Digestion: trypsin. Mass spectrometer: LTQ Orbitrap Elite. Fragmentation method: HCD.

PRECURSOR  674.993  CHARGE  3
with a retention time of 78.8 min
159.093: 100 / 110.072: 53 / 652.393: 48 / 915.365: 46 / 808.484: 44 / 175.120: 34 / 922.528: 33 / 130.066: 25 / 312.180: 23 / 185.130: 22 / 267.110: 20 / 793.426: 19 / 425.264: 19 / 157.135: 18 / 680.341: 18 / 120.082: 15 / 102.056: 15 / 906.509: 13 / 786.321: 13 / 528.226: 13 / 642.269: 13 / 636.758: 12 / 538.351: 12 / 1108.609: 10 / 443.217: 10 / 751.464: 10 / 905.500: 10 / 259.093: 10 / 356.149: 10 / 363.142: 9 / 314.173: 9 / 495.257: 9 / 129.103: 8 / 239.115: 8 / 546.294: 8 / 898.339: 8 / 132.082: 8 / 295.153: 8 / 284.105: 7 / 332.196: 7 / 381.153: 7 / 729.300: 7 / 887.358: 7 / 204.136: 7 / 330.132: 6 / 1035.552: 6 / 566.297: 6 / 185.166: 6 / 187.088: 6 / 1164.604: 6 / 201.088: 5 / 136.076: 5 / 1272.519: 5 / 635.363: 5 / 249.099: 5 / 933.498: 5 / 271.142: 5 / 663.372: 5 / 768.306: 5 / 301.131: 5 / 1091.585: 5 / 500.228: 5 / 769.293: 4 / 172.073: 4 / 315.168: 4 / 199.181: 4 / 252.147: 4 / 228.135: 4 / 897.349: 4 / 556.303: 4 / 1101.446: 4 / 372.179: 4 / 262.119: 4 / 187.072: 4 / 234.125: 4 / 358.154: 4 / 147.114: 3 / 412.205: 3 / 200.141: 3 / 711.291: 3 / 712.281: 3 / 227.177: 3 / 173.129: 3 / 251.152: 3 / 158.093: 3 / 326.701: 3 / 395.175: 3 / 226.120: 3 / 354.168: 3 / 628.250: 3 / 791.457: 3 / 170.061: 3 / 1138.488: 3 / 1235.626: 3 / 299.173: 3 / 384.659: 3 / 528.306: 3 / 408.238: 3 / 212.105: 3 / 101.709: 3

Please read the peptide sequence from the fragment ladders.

Precursor at m/z 674.993 and 3+, hence neutral mass 2021.957 Da.

Start at 19.018 (water plus a proton) and follow the y series from the C-terminus:
y1 175.120: +156.102 = R
y2 312.180: +137.060 = H
y3 425.264: +113.084 = L/I
y4 538.351: +113.087 = L/I
y5 652.393: +114.042 = N
y6 751.464: +99.071 = V
y7 808.484: +57.020 = G
y8 922.528: +114.044 = N
y9 1108.609: +186.081 = W
Spacing between the final y ion and MH+: 914.36 = an unresolved gap

Stepping through the b ions from the N-terminus, beginning from a proton (1.007):
b2 267.110: +266.103 = possibly E + H
b3 381.153: +114.043 = N
b4 528.226: +147.073 = F
b5 642.269: +114.043 = N
b6 729.300: +87.031 = S
b7 786.321: +57.021 = G
b8 915.365: +129.044 = E
b9 1101.446: +186.081 = W
b11 1272.519: +171.073 = possibly G + N

From these steps alone: <266.103>NFNSGEWNGVNLLHR. I and L are not distinguished.

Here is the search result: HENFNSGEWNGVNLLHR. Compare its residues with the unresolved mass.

Gap 266.103 -> HE (266.102)
Total: 2021.946 Da calculated, 2021.957 Da from the precursor.

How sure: 0.99
Ions assigned:
  159.093 immonium W
  110.072 immonium H
  652.393 y5
  915.365 b8
  808.484 y7
  175.120 y1
  922.528 y8
  312.180 y2
  267.110 b2
  425.264 y3
  120.082 immonium F
  102.056 immonium E
  786.321 b7
  528.226 b4
  642.269 b5
  636.758 b11++
  538.351 y4
  1108.609 y9
  751.464 y6
  905.500 y8-NH3
  356.149 b6-H2O++
  363.142 b3-H2O
  239.115 a2
  546.294 y9-NH3++
  898.339 b8-NH3
  295.153 y2-NH3
  381.153 b3
  729.300 b6
  1272.519 b11
  635.363 y5-NH3
  249.099 b2-H2O
  271.142 NGV internal
  768.306 b7-H2O
  301.131 WN internal
  1091.585 y9-NH3
  500.228 a4
  769.293 b7-NH3
  172.073 NG internal
  199.181 LL-CO internal
  228.135 NL internal
  897.349 b8-H2O
  1101.446 b9
  262.119 NF internal
  187.072 GE internal
  234.125 NF-CO internal
  358.154 WNG internal
  200.141 NL-CO internal
  711.291 b6-H2O
  227.177 LL internal
  251.152 LH internal
  158.093 y1-NH3
  326.701 y5++
  628.250 b11-NH3++
  791.457 y7-NH3
  384.659 b7-H2O++
  408.238 y3-NH3
Looks chimeric with: LAEEIINAYQGK (2+, m/z 674.86): y1 147.114, b2 185.130, y2 204.136, b3 314.173, y3 332.196, b4 443.217, y4 495.257, b5 556.303, y5 566.297, y6 680.341, y7 793.426, y8 906.509, y9 1035.552, y10 1164.604